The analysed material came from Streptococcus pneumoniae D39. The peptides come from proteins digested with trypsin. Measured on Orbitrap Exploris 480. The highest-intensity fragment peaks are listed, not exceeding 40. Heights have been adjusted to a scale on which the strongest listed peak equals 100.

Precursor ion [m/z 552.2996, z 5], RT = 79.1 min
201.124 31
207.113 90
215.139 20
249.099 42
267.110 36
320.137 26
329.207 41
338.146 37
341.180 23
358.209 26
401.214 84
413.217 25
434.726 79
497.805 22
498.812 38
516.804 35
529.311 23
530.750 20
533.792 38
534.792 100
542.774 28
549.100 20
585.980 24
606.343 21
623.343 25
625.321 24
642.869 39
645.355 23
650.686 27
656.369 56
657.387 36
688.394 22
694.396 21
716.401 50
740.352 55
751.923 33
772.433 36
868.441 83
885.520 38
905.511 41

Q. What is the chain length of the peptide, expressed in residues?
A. Residue count: 24.

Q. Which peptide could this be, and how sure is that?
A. EHAPDKIVLDHAFGQTILDKKPER (99%)

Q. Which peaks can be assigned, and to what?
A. b2-H2O 249.099 | b2 267.110 | b3-H2O 320.137 | y5++ 329.207 | b3 338.146 | y3 401.214 | y4 529.311 | y16+++ 623.343 | y11++ 642.869 | y17+++ 656.369 | y12++ 716.401 | y13++ 751.923 | y6 772.433 | y7 885.520

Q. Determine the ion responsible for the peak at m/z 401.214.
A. That peak, m/z 401.214, is y3: the last 3 residues (PER), charge 1+.

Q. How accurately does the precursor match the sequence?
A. Theory gives m/z 552.2995; the error is then +0.2 ppm.